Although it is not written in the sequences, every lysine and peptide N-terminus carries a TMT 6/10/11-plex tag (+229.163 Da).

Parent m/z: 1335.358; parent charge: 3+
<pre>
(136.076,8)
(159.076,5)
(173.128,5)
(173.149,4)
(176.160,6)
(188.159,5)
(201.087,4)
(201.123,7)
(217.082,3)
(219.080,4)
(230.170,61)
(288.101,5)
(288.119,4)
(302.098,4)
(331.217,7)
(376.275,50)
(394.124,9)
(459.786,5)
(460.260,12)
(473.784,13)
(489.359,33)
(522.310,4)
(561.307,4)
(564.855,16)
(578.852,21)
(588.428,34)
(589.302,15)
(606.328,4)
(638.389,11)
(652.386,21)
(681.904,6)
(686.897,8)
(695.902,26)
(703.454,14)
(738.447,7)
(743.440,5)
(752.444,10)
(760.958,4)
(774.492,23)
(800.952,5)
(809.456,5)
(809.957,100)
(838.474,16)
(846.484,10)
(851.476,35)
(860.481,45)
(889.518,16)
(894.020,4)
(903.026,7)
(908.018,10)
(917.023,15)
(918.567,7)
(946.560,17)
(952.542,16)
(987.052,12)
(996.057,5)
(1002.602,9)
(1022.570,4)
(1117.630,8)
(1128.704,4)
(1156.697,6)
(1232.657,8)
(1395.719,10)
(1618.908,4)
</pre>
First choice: TEEKPIFSLDTIASAESMSIYDDIDADVLK
Assignment confidence: confident
PTMs: only the fixed ones
Monoisotopic mass: 4003.0844 Da
Intensity explained: 87%
Bonds covered: 24 of 29
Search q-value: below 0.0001
Neutral mass: 4003.052 Da
Matched peaks: 136.076 immonium Y | 159.076 internal AS | 173.128 internal SL-28 | 201.087 internal AE | 201.123 internal SL | 217.082 internal DT | 219.080 internal SM | 230.170 tag ion | 288.119 internal SAE | 302.098 internal DAD | 331.217 b1 | 376.275 y1 | 394.124 internal YDD | 460.260 b2 | 473.784 b4^2+ | 489.359 y2 | 522.310 b5^2+ | 561.307 a3 | 578.852 b6^2+ | 588.428 y3 | 589.302 b3 | 652.386 b7^2+ | 686.897 b8-18^2+ | 695.902 b8^2+ | 703.454 y4 | 743.440 b9-18^2+ | 752.444 b9^2+ | 774.492 y5 | 800.952 b10-18^2+ | 809.957 b10^2+ | 851.476 b11-18^2+ | 860.481 b11^2+ | 889.518 y6 | 908.018 b12-18^2+ | 917.023 b12^2+ | 918.567 a4 | 946.560 b4 | 952.542 b13^2+ | 987.052 b14-18^2+ | 996.057 b14^2+ | 1002.602 y7 | 1022.570 b15-18^2+ | 1117.630 y8 | 1128.704 a6 | 1156.697 b6 | 1232.657 y9 | 1395.719 y10 | 1618.908 b10

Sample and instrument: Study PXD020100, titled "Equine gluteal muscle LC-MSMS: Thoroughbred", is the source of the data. Sampled organism(s): Equus caballus. Experimental condition: strain: Thoroughbred; material: gluteus medius muscle; mixed groups: 5 RER-susceptible and 5 control horses in one TMT11 multiplex. Proteolysis: trypsin. MS/MS acquired on Q Exactive HF.